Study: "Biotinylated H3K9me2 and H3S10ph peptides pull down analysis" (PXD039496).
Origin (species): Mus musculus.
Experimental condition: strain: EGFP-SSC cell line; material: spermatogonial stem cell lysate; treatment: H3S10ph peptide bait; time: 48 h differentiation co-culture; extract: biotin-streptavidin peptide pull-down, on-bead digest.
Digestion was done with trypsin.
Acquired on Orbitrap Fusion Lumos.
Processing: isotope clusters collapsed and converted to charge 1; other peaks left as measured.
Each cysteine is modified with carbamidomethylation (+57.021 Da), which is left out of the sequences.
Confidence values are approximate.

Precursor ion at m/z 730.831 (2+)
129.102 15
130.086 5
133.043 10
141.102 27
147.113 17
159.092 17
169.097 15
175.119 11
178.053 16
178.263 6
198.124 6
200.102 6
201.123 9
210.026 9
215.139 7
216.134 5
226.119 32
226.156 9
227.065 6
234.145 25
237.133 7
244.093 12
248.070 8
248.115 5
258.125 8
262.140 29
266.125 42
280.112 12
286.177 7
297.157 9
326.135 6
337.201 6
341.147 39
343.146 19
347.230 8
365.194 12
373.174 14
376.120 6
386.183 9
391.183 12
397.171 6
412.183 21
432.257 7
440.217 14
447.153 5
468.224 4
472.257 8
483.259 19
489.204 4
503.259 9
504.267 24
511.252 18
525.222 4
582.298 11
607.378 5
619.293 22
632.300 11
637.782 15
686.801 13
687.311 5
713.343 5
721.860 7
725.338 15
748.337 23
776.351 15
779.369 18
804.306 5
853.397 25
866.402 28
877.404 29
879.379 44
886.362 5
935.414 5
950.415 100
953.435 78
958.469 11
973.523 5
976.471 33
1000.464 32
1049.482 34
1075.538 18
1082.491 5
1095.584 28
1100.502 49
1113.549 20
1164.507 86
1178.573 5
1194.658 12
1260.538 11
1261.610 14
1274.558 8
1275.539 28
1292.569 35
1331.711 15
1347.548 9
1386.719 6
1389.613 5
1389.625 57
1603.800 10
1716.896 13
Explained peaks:
| m/z | ion |
|---|---|
| 147.113 | y1 +K |
| 262.140 | y2 +D |
| 391.183 | y3 +E |
| 504.267 | y4 +L |
| 619.293 | y5 +D |
| 748.337 | y6 +E |
| 879.379 | y7 +M |
| 950.415 | y8 +A |
| 1049.482 | y9 +V |
| 1164.507 | y10 +D |
| 1292.569 | y11 +Q |
| 1389.625 | y12 +P |
| 169.097 | b2 +AP |
| 297.157 | b3 +Q |
| 412.183 | b4 +D |
| 511.252 | b5 +V |
| 129.102 | y1-H2O |
| 130.086 | y1-NH3 |
| 373.174 | y3-H2O |
| 1274.558 | y11-H2O |
| 1275.539 | y11-NH3 |
| 637.782 | y11-H2O²⁺ |
| 686.801 | y12-NH3²⁺ |
| 141.102 | a2 |
| 483.259 | a5 |
| 341.147 | internal PQD |
| 376.120 | internal MED |
| 440.217 | internal PQDV |
| 447.153 | internal AMED |
| 489.204 | internal MEDL |
Sequences that fit:
1. APQDVAMEDLEDK [almost certain]
Monoisotopic mass: 1459.6501 Da
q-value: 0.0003
Observed mass: 1459.647 Da
Stretches of unproven order: none